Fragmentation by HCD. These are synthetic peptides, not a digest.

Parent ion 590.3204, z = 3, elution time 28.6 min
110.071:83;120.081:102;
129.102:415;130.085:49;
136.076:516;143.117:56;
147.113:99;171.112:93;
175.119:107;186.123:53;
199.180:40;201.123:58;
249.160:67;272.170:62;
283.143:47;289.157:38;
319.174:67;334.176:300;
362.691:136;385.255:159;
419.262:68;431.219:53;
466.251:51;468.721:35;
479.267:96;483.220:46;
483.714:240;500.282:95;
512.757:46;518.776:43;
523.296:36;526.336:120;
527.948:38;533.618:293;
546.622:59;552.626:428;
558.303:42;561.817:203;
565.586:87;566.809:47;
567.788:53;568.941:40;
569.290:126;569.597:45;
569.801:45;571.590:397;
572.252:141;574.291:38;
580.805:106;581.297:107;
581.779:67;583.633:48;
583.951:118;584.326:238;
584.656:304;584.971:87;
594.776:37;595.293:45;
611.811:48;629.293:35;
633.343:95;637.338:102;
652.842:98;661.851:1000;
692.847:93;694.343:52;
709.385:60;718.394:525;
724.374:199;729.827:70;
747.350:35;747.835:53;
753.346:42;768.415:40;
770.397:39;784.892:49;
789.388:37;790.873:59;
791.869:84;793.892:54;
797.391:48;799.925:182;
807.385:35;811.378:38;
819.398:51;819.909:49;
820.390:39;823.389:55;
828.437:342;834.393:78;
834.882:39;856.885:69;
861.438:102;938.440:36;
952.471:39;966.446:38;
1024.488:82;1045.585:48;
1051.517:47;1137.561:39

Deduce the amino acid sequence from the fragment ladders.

Precursor (3+) at m/z 590.3204: neutral mass 1767.939 Da.

Stepping through the y ions from the C-terminus, beginning from water plus a proton (19.018):
y1 175.119: +156.101 = R
y2 272.170: +97.051 = P
y3 385.255: +113.085 = L/I
y4 500.282: +115.027 = D
y5 637.338: +137.056 = H
y6 724.374: +87.036 = S
y7 861.438: +137.064 = H
y8 1024.488: +163.050 = Y
y9 1137.561: +113.073 = L/I
MH+ exceeds the last y ion by 631.39, corresponding to a stretch that the mass alone does not identify

From the N-terminus, the b series, with one proton (1.007) as its origin:
b2 171.112: +170.105 = tentatively A + V, or G + L/I, order unknown
b3 334.176: +163.064 = Y
b 1045.585: +711.409 = a stretch that the mass alone does not identify

The complement of y 1137.561 lies 298.22 from b 334.176: a stretch that the mass alone does not identify

Sequence with mass gaps: [170.105]Y[298.22]LYHSHDLPR. Leu and Ile weigh the same, so both are written L.

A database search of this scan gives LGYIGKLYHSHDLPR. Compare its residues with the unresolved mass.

170.105 = LG (calculated 170.106)
298.22 = IGK (calculated 298.200)
Its calculated mass is 1767.942 Da, and the precursor gives 1767.939.

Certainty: near certain
Fragment ions: 175.12: y1, 272.17: y2, 385.26: y3, 500.28: y4, 637.34: y5, 319.17: y5++, 724.37: y6, 362.69: y6++, 861.44: y7, 431.22: y7++, 1024.49: y8, 512.76: y8++, 1137.56: y9, 569.29: y9++, 633.34: y10++, 661.85: y11++, 718.39: y12++, 479.27: y12+++, 799.93: y13++, 533.62: y13+++, 828.44: y14++, 552.63: y14+++, 171.11: b2, 334.18: b3, 1045.59: b9, 523.30: b9++, 566.81: b10++, 692.85: b12++, 652.84: y11-H2O++, 709.39: y12-H2O++, 819.91: y14-NH3++, 558.30: b10-NH3++, 143.12: a2, 584.33: precursor-H2O+++, 186.12: int GK, 110.07: imm(H), 136.08: imm(Y), 584.66: precursor-H2O+++ M+1